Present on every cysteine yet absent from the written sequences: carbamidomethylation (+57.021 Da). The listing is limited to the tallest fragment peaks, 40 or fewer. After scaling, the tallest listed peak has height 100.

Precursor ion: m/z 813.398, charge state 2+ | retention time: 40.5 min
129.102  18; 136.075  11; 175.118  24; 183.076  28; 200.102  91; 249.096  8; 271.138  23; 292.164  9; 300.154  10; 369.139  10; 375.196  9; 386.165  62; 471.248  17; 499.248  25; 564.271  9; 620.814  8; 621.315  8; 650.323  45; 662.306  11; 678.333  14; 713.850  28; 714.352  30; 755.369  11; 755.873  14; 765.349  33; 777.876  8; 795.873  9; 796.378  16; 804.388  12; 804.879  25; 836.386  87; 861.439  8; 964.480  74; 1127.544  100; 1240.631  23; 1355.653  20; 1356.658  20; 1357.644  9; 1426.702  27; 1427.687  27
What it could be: {"AQADIYKADFQAER": 0.99}
Modified residues: none
Intensity explained: 87%
Organism: Homo sapiens
Precursor neutral mass: 1624.781 Da
Peak identities: y9 (1127.544), b2 (200.102), y7 (836.386), y8 (964.480), b4 (386.165), y5 (650.323), y6 (765.349), y12^2 13C (714.352), b2-NH3 (183.076), y12^2 (713.850), y12 (1426.702), b5 (499.248), prec-NH3^2 (804.879), y1 (175.118), b3 (271.138), y10 (1240.631), y11 13C (1356.658), y11 (1355.653), y11^2 (678.333), prec-H2O^2 (804.388), Imm-Y (136.075), b6 (662.306), b4-NH3 (369.139), internal-ADI (300.154), y9^2 (564.271), y3 (375.196), internal-YK (292.164), y13^2 (777.876), y10^2 13C (621.315), b8 (861.439), y10^2 (620.814)

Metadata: The sample was obtained from Homo sapiens. Conditions of this sample: extract: whole proteome; method: triplex SILAC (light/medium/heavy), basic reversed-phase fractionation, Q Exactive; silac mix: light lenalidomide 1 uM, medium lenalidomide 10 uM, heavy DMSO; fraction: 16. Enzyme used for proteolysis: trypsin. Fragmented by HCD.